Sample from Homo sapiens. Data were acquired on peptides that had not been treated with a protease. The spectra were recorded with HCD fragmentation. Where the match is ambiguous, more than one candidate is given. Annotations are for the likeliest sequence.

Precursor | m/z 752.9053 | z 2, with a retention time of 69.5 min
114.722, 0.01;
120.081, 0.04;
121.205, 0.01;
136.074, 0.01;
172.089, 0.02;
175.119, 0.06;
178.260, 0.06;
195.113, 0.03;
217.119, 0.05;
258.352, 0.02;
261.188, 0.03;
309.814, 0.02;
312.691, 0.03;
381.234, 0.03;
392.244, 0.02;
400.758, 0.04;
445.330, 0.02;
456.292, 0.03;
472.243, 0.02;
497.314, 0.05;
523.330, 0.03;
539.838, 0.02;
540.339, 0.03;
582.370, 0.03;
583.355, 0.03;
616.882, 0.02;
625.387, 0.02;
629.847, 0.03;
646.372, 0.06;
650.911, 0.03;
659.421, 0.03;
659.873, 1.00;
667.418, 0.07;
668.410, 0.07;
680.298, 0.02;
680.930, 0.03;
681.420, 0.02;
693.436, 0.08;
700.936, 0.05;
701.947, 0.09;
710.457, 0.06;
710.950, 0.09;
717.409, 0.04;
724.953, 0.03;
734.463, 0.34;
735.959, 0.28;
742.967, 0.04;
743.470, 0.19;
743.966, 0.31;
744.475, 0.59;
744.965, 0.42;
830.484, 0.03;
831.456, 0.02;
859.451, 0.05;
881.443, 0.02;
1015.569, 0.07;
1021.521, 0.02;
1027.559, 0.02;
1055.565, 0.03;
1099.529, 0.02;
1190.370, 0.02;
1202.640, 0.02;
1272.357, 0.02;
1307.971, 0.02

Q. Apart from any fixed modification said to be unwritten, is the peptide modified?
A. None.

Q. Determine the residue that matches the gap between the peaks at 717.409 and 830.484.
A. A gap of 113.075 fits leucine or isoleucine (L/I), residue mass 113.084.

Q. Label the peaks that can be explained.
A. 175.119 = y1 +R, 646.372 = y5, 717.409 = y6 +A, 830.484 = y7 +L, 1015.569 = y9 +GQ, 659.873 = y11 2+ +FR, 859.451 = b8, 1055.565 = b10 +PV, 1202.640 = b11 +F, 120.081 = F immonium

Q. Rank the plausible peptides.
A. ADFRGQLAPVFQR
Estimated confidence: confident
Next best: -

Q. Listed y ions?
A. y1, y5, y6, y7, y9 and y11.

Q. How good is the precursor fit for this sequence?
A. Against the calculated m/z of 752.9046, the error is +0.9 ppm.

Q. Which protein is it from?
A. Conserved oligomeric Golgi complex subunit 8 (COG8, Q96MW5), residues 361 to 373.

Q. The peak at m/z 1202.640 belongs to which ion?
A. The peak at m/z 1202.640 is the ion b11, which here means the first 11 residues (ADFRGQLAPVF), charge 1+.